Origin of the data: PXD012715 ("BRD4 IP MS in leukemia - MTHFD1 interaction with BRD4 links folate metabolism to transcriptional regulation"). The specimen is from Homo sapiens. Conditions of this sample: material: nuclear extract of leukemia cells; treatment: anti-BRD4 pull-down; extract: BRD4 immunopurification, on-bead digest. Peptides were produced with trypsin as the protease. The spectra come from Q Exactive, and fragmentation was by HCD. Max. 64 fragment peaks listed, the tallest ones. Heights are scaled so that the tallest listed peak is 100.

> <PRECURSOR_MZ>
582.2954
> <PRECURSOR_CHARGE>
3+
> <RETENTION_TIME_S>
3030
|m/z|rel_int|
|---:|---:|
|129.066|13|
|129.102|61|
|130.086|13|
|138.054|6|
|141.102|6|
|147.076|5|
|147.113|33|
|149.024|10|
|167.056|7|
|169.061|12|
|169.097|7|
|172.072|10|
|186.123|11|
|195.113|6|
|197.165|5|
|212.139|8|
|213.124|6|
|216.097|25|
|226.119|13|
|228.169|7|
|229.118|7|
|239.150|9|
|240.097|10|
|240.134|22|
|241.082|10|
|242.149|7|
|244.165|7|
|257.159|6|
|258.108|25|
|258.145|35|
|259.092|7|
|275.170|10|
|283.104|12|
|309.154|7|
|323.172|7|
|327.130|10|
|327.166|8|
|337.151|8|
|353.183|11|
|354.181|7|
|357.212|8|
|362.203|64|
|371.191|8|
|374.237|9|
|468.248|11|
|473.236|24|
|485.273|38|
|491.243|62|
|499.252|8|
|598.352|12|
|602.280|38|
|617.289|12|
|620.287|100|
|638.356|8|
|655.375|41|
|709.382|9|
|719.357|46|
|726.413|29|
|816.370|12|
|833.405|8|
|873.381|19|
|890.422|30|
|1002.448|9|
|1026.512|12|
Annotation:
m/z 147.113: y1 +K
m/z 275.170: y2 +Q
m/z 362.203: y3 +S
m/z 491.243: y4 +E
m/z 620.287: y5 +E
m/z 719.357: y6 +V
m/z 833.405: y7 +N
m/z 890.422: y8 +G
m/z 228.169: b2 +KV
m/z 357.212: b3 +E
m/z 485.273: b4 +Q
m/z 598.352: b5 +L
m/z 655.375: b6 +G
m/z 726.413: b7 +A
m/z 1026.512: b10 +EGN
m/z 129.102: y1-H2O
m/z 130.086: y1-NH3
m/z 257.159: y2-H2O
m/z 258.145: y2-NH3
m/z 473.236: y4-H2O
m/z 602.280: y5-H2O
m/z 816.370: y7-NH3
m/z 873.381: y8-NH3
m/z 1002.448: y9-NH3
m/z 468.248: b4-NH3
m/z 638.356: b6-NH3
m/z 709.382: b7-NH3
m/z 129.066: int(GA)
m/z 172.072: int(GN)
m/z 216.097: int(SQ)
m/z 229.118: int(VE)
m/z 240.097: int(EQ-H2O)
m/z 241.082: int(EE-H2O)
m/z 242.149: int(QL)
m/z 258.108: int(EQ)
m/z 259.092: int(EE)
m/z 353.183: int(EQL-H2O)
m/z 371.191: int(EQL)
Candidate: KVEQLGAEGNVEESQK (confidence 99%)
Chemical formula: C72H121N21O29
Explained intensity: 79%
Backbone bonds with an ion: 14 of 15
Protein match: Putative RNA-binding protein Luc7-like 2 (LUC7L2, Q9Y383)
Protein's organism: Homo sapiens
Measured neutral mass: 1743.864 Da
Stretches of unproven order: K1-V2